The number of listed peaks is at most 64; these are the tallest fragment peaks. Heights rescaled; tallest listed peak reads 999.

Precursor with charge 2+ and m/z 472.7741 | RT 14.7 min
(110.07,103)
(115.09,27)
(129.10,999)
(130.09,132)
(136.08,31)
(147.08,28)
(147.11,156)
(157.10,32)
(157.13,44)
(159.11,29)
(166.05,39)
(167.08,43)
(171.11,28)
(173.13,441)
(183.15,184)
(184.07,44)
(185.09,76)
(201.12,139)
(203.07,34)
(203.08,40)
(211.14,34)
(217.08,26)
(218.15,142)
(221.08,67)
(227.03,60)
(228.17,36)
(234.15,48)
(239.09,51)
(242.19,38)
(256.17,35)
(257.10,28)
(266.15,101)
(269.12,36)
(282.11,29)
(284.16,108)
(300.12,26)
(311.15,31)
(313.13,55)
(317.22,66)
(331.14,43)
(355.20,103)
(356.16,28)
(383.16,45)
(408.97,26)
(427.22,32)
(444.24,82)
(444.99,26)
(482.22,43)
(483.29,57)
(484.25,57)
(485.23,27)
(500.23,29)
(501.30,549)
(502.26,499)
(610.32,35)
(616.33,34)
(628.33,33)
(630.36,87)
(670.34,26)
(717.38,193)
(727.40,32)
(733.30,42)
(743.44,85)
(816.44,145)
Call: KVTDPSVAK, probability 99%
Calculated mass: 943.5338 Da
Error: -0.2 ppm
Share of listed intensity explained: 54%
Cleavages seen: 7 of 8
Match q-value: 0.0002
Organism: Homo sapiens
Precursor neutral mass: 943.534 Da
Ions assigned: y1 147.11; y2 218.15; y3 317.22; y5 501.30; y6 616.33; y7 717.38; y8 816.44; b2 228.17; b4 444.24; b6 628.33; b7 727.40; y1-H2O 129.10; y1-NH3 130.09; y2-NH3 201.12; y5-H2O 483.29; b2-NH3 211.14; b4-NH3 427.22; b6-H2O 610.32; b7-H2O(2+) 355.20; int. PSV-H2O 266.15; int. DPS-H2O 282.11; int. PSV 284.16; int. DPS 300.12

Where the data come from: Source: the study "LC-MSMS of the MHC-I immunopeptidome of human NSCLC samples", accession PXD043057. This one is from Homo sapiens. Recorded for this sample: material: lung tumor tissue; clinical group: non-small cell lung carcinoma; extract: MHC class I immunoprecipitation (W6/32), eluted peptides. No protease was added before measurement. Data were collected on orbitrap.